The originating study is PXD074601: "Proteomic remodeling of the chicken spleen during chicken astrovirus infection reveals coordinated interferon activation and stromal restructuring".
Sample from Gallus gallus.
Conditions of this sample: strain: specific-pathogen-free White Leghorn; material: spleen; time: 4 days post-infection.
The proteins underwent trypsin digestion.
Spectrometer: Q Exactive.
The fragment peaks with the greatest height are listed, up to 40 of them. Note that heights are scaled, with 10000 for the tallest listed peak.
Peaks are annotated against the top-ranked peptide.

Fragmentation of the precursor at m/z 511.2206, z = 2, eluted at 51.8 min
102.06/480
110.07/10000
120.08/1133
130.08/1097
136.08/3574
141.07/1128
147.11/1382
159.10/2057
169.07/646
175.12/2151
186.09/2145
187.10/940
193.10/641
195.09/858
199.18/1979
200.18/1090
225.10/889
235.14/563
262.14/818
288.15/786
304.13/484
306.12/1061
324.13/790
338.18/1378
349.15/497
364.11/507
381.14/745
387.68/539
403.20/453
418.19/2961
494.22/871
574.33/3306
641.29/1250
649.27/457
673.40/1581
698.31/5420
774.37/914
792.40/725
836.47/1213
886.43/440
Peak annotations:
175.12	y1 +R
381.14	y3 +GC(mmts)
494.22	y4 +I
641.29	y5 +F
698.31	y6 +G
418.19	y7++ +H
324.13	b3 +GEH
364.11	y3-NH3
306.12	b3-H2O
195.09	int. HG
110.07	immonium H
120.08	immonium F
What it could be:
1. GEHGFIGC(mmts)R [99%]
Theoretical neutral mass: 1020.4270 Da
Mass error: -0.3 ppm
Explained intensity: 46%
Protein: Fascin (FSCN1, D5LPR1)
Location: 387-395
Organism: Gallus gallus